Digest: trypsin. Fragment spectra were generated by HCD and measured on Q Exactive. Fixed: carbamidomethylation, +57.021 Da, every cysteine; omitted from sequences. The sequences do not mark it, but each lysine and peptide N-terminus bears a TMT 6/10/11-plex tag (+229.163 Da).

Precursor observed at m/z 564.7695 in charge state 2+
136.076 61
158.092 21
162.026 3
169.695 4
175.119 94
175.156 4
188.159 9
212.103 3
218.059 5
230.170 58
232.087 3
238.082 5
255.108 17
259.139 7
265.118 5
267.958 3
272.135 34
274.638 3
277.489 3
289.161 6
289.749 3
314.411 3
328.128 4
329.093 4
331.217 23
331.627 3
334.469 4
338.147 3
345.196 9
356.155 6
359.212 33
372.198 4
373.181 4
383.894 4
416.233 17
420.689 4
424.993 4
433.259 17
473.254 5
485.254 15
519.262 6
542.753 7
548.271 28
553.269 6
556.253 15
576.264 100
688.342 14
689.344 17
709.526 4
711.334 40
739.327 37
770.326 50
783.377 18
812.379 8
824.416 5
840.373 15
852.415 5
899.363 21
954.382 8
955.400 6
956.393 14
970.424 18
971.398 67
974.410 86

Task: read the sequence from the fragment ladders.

At charge 2+, a precursor m/z of 564.7695 gives a neutral mass of 1127.524 Da.

From the C-terminus, the y series, with water plus one proton (19.018) as its origin:
y1 175.119: +156.101 = R
y2 289.161: +114.042 = N
y4 553.269: +264.108 = a gap that could be T + Y
y6 770.326: +217.057 = a gap that could be C(+57.02) + G
Whole peptide (MH+) minus the last y ion: 358.21 = E with the terminal +229.16

b series, N-terminal end first, starting from the mass of a proton (1.007):
b1 359.212: +358.205 = E with the terminal +229.16
b2 416.233: +57.021 = G
b3 576.264: +160.031 = C(+57.02)
b4 739.327: +163.063 = Y
b5 840.373: +101.046 = T
Delta mass, final b ion to full peptide (MH+ minus water): 270.15 = a gap that could be N + R

Matched to EGCYTNR, 1127.523 Da calc.

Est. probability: 98%
Ion assignments:
* 576.26 = b3
* 175.12 = y1
* 136.08 = immonium Y
* 230.17 = cleaved tag
* 770.33 = y6
* 711.33 = a4
* 739.33 = b4
* 272.14 = y2-NH3
* 359.21 = b1
* 548.27 = a3
* 331.22 = a1
* 158.09 = y1-NH3
* 416.23 = b2
* 556.25 = parent-NH3(2+)
* 840.37 = b5
* 812.38 = a5
* 289.16 = y2
* 553.27 = y4
* 265.12 = internal YT
* 218.06 = internal GC
* 372.20 = y3-H2O
* 373.18 = y3-NH3